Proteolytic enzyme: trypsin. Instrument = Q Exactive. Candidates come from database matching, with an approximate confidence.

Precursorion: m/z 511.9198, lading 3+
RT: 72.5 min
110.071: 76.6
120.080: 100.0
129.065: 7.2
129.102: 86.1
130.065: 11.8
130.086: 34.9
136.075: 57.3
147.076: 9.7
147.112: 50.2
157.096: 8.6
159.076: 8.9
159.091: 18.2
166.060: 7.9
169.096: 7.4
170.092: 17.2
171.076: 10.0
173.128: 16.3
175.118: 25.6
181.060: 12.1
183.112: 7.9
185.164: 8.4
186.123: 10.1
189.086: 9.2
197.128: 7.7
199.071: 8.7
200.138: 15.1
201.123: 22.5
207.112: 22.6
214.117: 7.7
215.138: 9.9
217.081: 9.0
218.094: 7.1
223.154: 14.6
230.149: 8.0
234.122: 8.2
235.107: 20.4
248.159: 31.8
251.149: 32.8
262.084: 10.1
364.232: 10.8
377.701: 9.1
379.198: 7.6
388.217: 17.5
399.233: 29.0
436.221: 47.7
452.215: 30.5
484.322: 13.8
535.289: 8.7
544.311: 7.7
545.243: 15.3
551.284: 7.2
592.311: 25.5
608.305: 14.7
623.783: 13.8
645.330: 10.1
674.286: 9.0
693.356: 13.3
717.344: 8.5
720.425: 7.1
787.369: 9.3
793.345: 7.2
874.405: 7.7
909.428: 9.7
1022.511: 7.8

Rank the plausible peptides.
NM(+15.99)LHITDTGVGMTK 0.99

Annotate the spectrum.
147.112 = y1, 248.159 = y2, 379.198 = y3, 436.221 = y4, 535.289 = y5, 592.311 = y6, 693.356 = y7, 909.428 = y9, 1022.511 = y10, 262.084 = b2, 129.102 = y1-H2O, 130.086 = y1-NH3, 230.149 = y2-H2O, 214.117 = internal-GVG, 364.232 = internal-LHI, 110.071 = imm(H)

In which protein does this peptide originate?
Endoplasmin (HSP90B1, A0A671XH81), residues 143 to 156 (other genes whose proteins hold it: 1).

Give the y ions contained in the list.
y1, y2, y3, y4, y5, y6, y7, y9 and y10.

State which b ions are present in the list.
b2.